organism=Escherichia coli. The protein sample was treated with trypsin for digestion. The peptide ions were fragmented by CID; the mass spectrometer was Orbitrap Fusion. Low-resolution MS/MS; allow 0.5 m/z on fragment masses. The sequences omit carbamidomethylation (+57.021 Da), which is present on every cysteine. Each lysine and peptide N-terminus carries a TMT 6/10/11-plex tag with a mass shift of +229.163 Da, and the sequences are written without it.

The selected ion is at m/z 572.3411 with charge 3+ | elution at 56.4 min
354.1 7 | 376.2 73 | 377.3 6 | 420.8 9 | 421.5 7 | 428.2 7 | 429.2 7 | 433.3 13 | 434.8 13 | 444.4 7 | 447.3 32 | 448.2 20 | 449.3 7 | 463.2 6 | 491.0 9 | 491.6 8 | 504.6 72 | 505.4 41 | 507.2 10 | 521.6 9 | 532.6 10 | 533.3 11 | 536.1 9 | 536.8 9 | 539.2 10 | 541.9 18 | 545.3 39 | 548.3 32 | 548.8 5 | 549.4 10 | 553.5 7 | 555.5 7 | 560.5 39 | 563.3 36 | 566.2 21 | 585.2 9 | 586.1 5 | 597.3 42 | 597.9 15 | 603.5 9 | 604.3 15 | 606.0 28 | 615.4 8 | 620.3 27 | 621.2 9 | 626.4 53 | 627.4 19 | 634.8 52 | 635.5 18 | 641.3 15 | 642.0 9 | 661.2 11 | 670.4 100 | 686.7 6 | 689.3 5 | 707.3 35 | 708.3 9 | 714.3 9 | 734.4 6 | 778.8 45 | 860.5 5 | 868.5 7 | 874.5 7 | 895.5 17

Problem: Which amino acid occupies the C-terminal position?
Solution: The residue is lysine (K).

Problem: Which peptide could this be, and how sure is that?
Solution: {"AVLLPGDLSDEK": 0.99}

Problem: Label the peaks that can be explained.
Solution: 376.2 y1 | 620.3 y3 | 707.3 y4 | 354.1 y4 2+ | 545.3 y8 2+ | 626.4 b4 | 895.5 b7 | 548.3 b9 2+ | 606.0 b10 2+ | 670.4 b11 2+ | 689.3 y4-H2O | 377.3 y1 isotope | 621.2 y3 isotope | 627.4 b4 isotope | 708.3 y4 isotope

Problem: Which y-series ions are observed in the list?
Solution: y1, y3, y4 and y8.

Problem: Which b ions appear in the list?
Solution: b4, b7, b9, b10 and b11.